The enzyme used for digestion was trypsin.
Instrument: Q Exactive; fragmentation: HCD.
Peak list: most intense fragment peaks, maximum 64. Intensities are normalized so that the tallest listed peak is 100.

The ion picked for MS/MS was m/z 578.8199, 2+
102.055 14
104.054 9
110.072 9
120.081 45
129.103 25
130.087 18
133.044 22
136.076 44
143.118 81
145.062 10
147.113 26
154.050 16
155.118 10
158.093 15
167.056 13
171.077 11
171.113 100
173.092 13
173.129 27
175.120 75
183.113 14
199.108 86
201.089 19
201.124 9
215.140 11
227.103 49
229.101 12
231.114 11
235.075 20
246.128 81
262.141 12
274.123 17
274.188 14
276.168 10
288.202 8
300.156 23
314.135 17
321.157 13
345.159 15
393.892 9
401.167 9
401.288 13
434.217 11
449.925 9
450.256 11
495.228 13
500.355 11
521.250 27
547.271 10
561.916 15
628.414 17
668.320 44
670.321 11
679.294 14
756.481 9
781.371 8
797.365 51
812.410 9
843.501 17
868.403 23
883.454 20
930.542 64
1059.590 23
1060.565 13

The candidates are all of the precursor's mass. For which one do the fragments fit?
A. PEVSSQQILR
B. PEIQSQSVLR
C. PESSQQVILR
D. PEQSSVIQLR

Result: C, PESSQQVILR.

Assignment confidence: secure, 99%
Identified fragments: a2 at 199.108, y1 at 175.120, y8 at 930.542, b2 at 227.103, y9 at 1059.590, b3 at 314.135, y7 at 843.501, y5 at 628.414, y1-NH3 at 158.093, imm E at 102.055, y3 at 401.288, y4 at 500.355, y6 at 756.481, b4 at 401.167, y2 at 288.202